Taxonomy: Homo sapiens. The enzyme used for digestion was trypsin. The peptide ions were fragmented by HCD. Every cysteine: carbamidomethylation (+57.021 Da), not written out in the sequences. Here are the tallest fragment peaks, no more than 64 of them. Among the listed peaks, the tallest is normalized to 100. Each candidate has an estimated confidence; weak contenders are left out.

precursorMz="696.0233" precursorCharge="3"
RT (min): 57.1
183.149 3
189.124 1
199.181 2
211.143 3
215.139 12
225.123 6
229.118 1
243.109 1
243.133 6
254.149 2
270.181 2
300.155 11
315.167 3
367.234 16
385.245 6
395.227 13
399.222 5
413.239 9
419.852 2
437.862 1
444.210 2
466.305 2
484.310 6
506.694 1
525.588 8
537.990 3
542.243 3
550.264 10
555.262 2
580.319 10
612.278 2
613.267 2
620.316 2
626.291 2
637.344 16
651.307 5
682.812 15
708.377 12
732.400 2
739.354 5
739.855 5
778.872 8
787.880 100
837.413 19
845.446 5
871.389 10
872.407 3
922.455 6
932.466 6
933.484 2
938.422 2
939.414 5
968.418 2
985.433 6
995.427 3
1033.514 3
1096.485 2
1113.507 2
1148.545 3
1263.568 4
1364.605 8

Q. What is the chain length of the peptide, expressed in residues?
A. Residues: 21.

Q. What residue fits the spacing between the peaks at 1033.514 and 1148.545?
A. The difference is 115.031, which corresponds to aspartate (D), residue mass 115.027.

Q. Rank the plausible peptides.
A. ELGLVPLTDDTSHAGPPGPGR (prob. 0.99)

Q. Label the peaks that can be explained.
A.
ion	m/z
PL-CO internal	183.149
PL internal	211.143
a2	215.139
b2-H2O	225.123
b2	243.133
GLV internal	270.181
b3	300.155
GLVP internal	367.234
a4	385.245
b4-H2O	395.227
b4	413.239
PLTDD internal	542.243
y6	580.319
y7-NH3	620.316
y7	637.344
y14(2+)	682.812
y8	708.377
y15(2+)	739.354
y15(2+) 13C	739.855
y16-H2O(2+)	778.872
y16(2+)	787.880
y17(2+)	837.413
y10	932.466
y11	1033.514
y12	1148.545
y13	1263.568
y14	1364.605

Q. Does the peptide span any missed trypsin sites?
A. No site was missed.

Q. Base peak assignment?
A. At m/z 787.880 the ion is y16(2+), which denotes the last 16 residues (PLTDDTSHAGPPGPGR), charge 2+.